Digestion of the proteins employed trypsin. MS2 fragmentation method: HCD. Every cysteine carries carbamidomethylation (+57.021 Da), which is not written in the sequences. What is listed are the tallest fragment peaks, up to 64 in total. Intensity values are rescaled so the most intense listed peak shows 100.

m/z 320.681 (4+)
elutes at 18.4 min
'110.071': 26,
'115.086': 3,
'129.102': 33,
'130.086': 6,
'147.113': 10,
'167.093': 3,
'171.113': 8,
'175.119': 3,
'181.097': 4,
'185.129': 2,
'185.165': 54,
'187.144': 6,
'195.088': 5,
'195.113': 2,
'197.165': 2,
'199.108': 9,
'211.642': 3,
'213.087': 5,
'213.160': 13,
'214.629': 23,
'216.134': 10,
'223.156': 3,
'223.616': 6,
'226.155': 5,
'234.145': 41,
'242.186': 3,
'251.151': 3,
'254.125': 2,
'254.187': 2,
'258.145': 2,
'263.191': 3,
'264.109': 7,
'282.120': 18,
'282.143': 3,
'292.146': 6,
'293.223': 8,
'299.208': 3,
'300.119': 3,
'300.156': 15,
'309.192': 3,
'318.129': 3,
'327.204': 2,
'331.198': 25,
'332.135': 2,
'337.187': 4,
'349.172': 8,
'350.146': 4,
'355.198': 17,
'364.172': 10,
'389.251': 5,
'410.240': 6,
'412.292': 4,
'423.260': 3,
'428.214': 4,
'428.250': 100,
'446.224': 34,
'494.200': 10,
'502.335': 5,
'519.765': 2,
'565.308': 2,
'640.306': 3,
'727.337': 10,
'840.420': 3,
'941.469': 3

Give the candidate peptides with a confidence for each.
IKPTISGHPDSK
Est. probability: 0.99

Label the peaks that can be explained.
147.11: y1
234.15: y2
349.17: y3
446.22: y4
223.62: y4++
292.15: y5++
640.31: y6
727.34: y7
364.17: y7++
840.42: y8
941.47: y9
519.77: y10++
242.19: b2
129.10: y1-H2O
130.09: y1-NH3
216.13: y2-H2O
428.21: y4-H2O
423.26: b4-NH3
211.64: b4-H2O++
258.15: int. ISG
264.11: int. SGH-H2O
282.12: int. SGH
300.12: int. PDS
309.19: int. KPT-H2O
327.20: int. KPT
350.15: int. HPD
110.07: immonium H

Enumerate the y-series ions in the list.
y1, y2, y3, y4, y5, y6, y7, y8, y9 and y10.

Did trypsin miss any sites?
Missed cleavages: none.